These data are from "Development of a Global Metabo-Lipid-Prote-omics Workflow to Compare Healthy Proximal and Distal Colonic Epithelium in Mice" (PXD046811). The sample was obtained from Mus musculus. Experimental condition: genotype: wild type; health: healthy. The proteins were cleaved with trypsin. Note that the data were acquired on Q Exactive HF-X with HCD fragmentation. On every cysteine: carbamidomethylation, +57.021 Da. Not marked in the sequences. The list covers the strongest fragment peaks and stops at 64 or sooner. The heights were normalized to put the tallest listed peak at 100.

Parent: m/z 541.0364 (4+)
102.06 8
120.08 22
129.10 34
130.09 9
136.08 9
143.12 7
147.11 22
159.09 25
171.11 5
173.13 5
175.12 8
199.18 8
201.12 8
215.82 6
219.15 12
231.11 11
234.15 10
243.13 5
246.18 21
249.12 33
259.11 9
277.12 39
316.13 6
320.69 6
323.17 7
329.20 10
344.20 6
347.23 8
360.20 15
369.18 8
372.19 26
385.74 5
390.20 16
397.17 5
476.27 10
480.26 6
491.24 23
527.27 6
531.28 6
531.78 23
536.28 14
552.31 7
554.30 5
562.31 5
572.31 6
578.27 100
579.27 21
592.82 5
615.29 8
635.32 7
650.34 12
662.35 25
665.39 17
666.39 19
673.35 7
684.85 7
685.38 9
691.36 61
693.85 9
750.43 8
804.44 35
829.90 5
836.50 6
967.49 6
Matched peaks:
| m/z | ion |
|---|---|
| 147.11 | y1 +K |
| 234.15 | y2 +S |
| 347.23 | y3 +I |
| 476.27 | y4 +E |
| 662.35 | y5 +W |
| 536.28 | b10(2+) |
| 592.82 | b11(2+) +I |
| 650.34 | b12(2+) +D |
| 693.85 | b13(2+) +S |
| 129.10 | y1-18 |
| 130.09 | y1-17 |
| 323.17 | y5-17(2+) |
| 684.85 | b13-18(2+) |
| 219.15 | a2 |
| 102.06 | immonium E |
| 120.08 | immonium F |
| 159.09 | immonium W |
Likeliest peptide: FVKGDARPAEIDSLWEISK
Reliability: very high
Modified residues: none; Monoisotopic mass: 2160.1215 Da; Precursor mass error: -2.3 ppm; Bond coverage: 9 of 18; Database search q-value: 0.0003; Protein: NADH dehydrogenase [ubiquinone] flavoprotein 1, mitochondrial (Ndufv1, Q91YT0); Residues: 399-417; Organism: Mus musculus; Neutral mass: 2160.116 Da; Residues the ladder does not order: F1-E10